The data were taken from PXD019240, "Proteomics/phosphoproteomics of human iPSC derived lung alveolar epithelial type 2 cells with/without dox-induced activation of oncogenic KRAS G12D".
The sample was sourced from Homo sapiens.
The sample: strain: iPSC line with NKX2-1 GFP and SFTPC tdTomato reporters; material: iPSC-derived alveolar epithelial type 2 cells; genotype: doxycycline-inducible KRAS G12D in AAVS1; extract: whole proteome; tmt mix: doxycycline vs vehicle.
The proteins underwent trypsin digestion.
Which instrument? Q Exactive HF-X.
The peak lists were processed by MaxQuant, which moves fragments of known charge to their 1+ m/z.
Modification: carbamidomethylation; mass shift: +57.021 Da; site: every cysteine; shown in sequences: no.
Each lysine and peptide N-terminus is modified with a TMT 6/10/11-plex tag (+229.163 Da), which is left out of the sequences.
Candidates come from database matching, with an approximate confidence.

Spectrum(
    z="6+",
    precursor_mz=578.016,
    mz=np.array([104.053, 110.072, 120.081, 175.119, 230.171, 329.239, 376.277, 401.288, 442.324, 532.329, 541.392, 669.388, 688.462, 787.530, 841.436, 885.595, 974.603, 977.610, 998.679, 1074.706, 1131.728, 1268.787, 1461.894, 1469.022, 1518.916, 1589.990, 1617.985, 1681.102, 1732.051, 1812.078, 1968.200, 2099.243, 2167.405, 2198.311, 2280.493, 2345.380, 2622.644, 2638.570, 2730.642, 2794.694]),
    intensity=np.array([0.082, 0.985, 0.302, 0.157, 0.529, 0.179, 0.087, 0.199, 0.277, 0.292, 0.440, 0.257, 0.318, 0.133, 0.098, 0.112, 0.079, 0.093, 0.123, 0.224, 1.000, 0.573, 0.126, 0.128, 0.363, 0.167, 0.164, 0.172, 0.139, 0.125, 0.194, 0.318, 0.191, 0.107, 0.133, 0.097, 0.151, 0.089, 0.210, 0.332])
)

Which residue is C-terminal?
That is arginine (R).

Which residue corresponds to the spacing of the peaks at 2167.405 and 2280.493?
A gap of 113.088 fits leucine or isoleucine (L/I), residue mass 113.084.

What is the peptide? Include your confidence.
KIANLLKPDKEIVQDGDHMIIR
Est. probability: 99%

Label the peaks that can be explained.
y1 (175.119) | y3 (401.288) | y4 (532.329) | y5 (669.388) | y7 (841.436) | b4 (885.595) | b5 (998.679) | b7 (1469.022) | b9 (1681.102) | b11 (2167.405) | b12 (2280.493) | b15 (2622.644) | b17 (2794.694) | parent^2+ (1732.051) | immonium M (104.053) | immonium H (110.072) | cleaved tag (230.171)

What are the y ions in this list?
y1, y3, y4, y5 and y7.